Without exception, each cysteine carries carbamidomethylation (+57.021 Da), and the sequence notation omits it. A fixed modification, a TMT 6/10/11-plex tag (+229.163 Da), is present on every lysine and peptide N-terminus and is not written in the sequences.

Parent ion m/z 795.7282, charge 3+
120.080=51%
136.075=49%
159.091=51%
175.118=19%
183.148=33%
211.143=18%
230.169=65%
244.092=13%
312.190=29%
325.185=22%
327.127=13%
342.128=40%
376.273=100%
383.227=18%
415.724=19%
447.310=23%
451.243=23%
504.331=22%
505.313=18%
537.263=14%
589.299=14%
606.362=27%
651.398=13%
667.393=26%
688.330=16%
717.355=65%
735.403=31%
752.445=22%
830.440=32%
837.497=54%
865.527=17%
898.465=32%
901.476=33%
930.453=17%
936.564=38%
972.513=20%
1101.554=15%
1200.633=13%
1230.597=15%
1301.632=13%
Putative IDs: {"TEEQIAAEEAWYETEK": 0.99}
Mods: only the fixed ones
Elemental formula: C100[13C]8H163N21[15N]2O37
Theoretical neutral mass: 2384.1789 Da
Share of listed intensity explained: 50%
Backbone bonds with an ion: 13 of 15
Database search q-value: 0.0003
Neutral mass: 2384.163 Da
Explained peaks:
* 136.075 = Y immonium
* 159.091 = W immonium
* 230.169 = intact tag
* 376.273 = y1
* 505.313 = y2
* 589.299 = b3
* 606.362 = y3
* 717.355 = b4
* 735.403 = y4
* 830.440 = b5
* 898.465 = y5
* 901.476 = b6
* 972.513 = b7
* 1101.554 = b8
* 1230.597 = b9
* 1301.632 = b10

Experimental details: The digestion used trypsin. Frag. method: HCD.